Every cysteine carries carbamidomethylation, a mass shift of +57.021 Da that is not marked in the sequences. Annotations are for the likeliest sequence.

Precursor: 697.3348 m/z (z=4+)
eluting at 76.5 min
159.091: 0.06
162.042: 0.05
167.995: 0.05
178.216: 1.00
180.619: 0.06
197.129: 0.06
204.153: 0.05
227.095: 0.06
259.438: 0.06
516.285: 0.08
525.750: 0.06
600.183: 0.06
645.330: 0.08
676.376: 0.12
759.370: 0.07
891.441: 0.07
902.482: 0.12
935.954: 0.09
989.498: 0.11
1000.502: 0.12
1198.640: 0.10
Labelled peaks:
- 516.285: y4+
- 645.330: y5+ +E
- 759.370: y6+ +N
- 1000.502: y8+ +QL
- 159.091: immonium W
Best match: ELDQWVEQLNECK[+114.0429]QLNENQVR [low, 60%]; something unlisted [low, 40%]
Observed mass: 2785.310 Da

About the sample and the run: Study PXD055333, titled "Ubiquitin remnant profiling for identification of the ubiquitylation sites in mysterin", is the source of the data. Derived from Homo sapiens. The sample: strain: HEK293T; material: cells; genotype: mysterin RING finger mutant (H4014N) overexpression; extract: K-ε-GG ubiquitin remnant peptide enrichment. Digested with trypsin. The peptide ions were fragmented by HCD; the mass spectrometer was Orbitrap Fusion Lumos.